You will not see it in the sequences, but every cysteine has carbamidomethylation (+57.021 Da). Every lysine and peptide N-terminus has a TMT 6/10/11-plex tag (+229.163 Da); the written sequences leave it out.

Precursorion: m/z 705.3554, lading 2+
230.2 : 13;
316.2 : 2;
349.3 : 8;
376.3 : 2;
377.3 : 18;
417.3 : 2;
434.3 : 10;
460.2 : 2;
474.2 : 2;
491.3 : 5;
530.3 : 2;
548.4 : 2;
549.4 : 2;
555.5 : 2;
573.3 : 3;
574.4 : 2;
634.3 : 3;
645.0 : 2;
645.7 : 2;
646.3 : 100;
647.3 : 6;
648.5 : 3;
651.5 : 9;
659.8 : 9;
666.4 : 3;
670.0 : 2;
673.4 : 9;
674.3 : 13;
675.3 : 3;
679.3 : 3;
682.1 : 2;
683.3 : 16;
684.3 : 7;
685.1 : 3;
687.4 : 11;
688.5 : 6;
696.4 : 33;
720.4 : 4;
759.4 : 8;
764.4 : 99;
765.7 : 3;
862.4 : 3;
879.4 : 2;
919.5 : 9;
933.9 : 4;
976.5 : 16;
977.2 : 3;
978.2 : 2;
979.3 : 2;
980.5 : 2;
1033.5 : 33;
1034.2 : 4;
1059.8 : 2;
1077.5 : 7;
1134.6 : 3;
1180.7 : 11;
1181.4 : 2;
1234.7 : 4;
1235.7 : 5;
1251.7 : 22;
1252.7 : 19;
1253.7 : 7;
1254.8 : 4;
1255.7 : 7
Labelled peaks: 491.3 is y5+, 651.5 is y6+ +C, 764.4 is y7+ +I, 879.4 is y8+ +D, 1033.5 is y10+ +GP, 377.3 is b1+ +F, 646.3 is b4+ +GPD, 759.4 is b5+ +I, 919.5 is b6+ +C, 1077.5 is b8+ +GT, 1134.6 is b9+ +G, 1235.7 is b10+ +T, 316.2 is y3-NH3+, 474.2 is y5-NH3+, 634.3 is y6-NH3+, 862.4 is y8-NH3+, 349.3 is a1+, 434.3 is b2+ or y4+, 976.5 is y9+ or b7+, 696.4 is p-H2O++, 647.3 is b4+ isotope
Suggested sequence: FGPDICGTGTR
Confidence: secure, 99%
PTMs: only the fixed ones
Calculated mass: 1408.6972 Da
Precursor mass error: -0.7 ppm
Source protein: Calnexin 1 (PAPYR_8154, A0ABQ8UFE8)
Residues: 171-181
Protein's organism: Paratrimastix pyriformis
Observed mass: 1408.696 Da
Cleavage: one end was not made by the enzyme

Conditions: Organism(s): Paratrimastix pyriformis. Sample conditions: material: cells; tmt channels: differential centrifugation subcellular fractions (LOPIT). Proteins were subjected to digestion with trypsin. MS/MS on Orbitrap Fusion, fragmentation by CID. The fragment scans are low resolution (about ±0.5 m/z).